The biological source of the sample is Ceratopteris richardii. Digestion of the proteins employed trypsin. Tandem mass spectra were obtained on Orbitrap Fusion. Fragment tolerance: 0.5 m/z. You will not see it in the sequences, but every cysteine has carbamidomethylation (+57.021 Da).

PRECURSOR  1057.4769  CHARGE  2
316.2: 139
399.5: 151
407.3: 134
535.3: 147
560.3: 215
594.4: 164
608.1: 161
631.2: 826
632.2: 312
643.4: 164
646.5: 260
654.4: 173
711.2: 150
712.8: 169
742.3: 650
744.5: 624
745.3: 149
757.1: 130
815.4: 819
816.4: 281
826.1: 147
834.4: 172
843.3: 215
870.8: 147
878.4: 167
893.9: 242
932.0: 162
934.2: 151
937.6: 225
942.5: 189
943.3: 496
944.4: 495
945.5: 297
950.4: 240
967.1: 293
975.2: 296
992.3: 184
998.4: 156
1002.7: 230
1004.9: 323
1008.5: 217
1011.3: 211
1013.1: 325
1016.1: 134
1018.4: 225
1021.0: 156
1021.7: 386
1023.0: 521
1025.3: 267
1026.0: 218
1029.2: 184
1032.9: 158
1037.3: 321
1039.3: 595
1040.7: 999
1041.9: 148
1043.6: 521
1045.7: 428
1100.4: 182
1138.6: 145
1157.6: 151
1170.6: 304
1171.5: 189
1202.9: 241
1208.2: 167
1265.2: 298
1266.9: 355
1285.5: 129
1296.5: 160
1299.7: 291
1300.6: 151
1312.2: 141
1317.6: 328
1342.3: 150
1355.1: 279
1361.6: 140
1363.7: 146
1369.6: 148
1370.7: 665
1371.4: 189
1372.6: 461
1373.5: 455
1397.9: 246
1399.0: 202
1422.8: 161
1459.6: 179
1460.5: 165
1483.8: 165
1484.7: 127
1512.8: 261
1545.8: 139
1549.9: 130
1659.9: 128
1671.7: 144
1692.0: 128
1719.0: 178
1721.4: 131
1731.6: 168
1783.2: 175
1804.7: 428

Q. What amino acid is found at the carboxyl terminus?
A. Residue: lysine (K).

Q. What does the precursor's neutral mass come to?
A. Using (m/z − 1.00728) × 2, the mass is 2112.939 Da.

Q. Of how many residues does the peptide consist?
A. Residue count: 19.

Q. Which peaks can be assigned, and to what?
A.
- 742.3: y6
- 942.5: y8
- 1170.6: y10
- 1299.7: y11
- 1370.7: y12
- 1483.8: y13
- 560.3: b5
- 631.2: b6
- 744.5: b7
- 815.4: b8
- 1372.6: b13
- 1459.6: b14
- 1804.7: b17
- 632.2: b6 M+1
- 745.3: b7 M+1
- 816.4: b8 M+1
- 1171.5: y10 M+1
- 1300.6: y11 M+1
- 1373.5: b13 M+1
- 1460.5: b14 M+1
- 1484.7: y13 M+1

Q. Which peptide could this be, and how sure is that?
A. [Gln->pyro-Glu]-QAFDDAIAELDSLSEESYK
Estimated confidence: 0.99